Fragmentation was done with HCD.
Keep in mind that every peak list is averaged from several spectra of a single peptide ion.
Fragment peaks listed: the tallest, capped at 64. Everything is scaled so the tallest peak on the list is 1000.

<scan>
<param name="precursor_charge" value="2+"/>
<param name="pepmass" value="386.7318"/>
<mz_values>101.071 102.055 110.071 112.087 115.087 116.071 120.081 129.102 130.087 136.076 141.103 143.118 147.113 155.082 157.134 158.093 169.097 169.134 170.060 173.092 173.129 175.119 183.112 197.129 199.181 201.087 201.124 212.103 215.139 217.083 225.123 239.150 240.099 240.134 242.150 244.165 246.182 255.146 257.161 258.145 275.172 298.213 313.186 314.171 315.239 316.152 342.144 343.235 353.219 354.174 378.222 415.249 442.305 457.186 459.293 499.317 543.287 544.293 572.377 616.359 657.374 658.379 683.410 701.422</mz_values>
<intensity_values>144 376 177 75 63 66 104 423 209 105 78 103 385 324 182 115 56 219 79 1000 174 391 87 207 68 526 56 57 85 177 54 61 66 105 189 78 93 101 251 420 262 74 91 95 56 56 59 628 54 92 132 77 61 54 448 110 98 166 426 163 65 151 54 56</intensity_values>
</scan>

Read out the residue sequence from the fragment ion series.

Precursor m/z = 386.7318, charge = 2+, neutral mass = 771.449 Da.

y-ion series, C-terminus onward, starting at 19.018 (water plus a proton):
y1 147.113: +128.095 = K
y2 275.172: +128.059 = Q
y4 459.293: +184.121 = maybe A + L/I; order not shown
y5 572.377: +113.084 = L/I
y6 701.422: +129.045 = E
Beyond the last y ion, up to the whole peptide (MH+): 71.03 = A

Stepping through the b ions from the N-terminus, beginning from a proton (1.007):
b2 201.087: +200.080 = maybe A + E, or C + P; order not shown
b3 314.171: +113.084 = L/I

What the steps support is AEL[184.121]QK; they leave the rest open. I and L are not distinguished.

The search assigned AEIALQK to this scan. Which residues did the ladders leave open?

AL accounts for the 184.121 gap (calc. 184.121).
The peptide's calculated mass is 771.449 Da.

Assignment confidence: 99%
Peak labels:
101.07 → imm(Q)
102.06 → imm(E)
129.10 → y1-H2O+
130.09 → y1-NH3+
147.11 → y1+
173.09 → a2+
201.09 → b2+
257.16 → y2-H2O+
258.15 → y2-NH3+
275.17 → y2+
298.21 → internal IAL
313.19 → internal ALQ
314.17 → b3+
378.22 → prec-NH3++
459.29 → y4+
572.38 → y5+
683.41 → y6-H2O+
701.42 → y6+